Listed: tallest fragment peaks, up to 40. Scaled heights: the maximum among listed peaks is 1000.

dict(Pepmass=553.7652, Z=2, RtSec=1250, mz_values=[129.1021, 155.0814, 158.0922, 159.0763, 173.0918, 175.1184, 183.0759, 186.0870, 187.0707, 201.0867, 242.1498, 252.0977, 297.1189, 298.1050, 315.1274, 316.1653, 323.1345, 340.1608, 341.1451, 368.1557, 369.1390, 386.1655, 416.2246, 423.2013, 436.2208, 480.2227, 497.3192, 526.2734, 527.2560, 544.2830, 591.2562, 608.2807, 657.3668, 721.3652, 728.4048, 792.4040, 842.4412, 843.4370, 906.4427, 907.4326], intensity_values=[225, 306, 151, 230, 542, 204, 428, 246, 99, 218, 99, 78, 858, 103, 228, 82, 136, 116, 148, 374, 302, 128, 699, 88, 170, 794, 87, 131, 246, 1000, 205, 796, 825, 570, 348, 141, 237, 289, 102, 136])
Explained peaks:
175.1184: y1
423.2013: y3
480.2227: y4
608.2807: y5
721.3652: y6
792.4040: y7
906.4427: y8
201.0867: b2
315.1274: b3
386.1655: b4
158.0922: y1-NH3
416.2246: y4-CH4SO
544.2830: y5-CH4SO
591.2562: y5-NH3
657.3668: y6-CH4SO
728.4048: y7-CH4SO
842.4412: y8-CH4SO
183.0759: b2-H2O
297.1189: b3-H2O
298.1050: b3-NH3
368.1557: b4-H2O
369.1390: b4-NH3
173.0918: a2
159.0763: internal GT
186.0870: internal AN
242.1498: internal LQ
Best hit: EANALQGTM[Oxidation]R (prob. 99%)
PTMs: oxidation on M9 | Chemical formula: C43H75N15O17S | Calculated monoisotopic mass: 1105.5186 Da | Bonds covered: 7 of 9 | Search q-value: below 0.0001 | Protein: Large ribosomal subunit protein uL6 (rplF, Q1LI52) | Observed mass: 1105.516 Da

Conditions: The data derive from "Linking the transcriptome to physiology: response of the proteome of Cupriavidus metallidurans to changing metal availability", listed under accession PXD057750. The sample analysed here came from Cupriavidus metallidurans CH34. Recorded for this sample: medium: Tris-buffered mineral salt medium with sodium gluconate. Digestion: trypsin. Spectra were acquired by HCD fragmentation; the instrument was Orbitrap Exploris 480.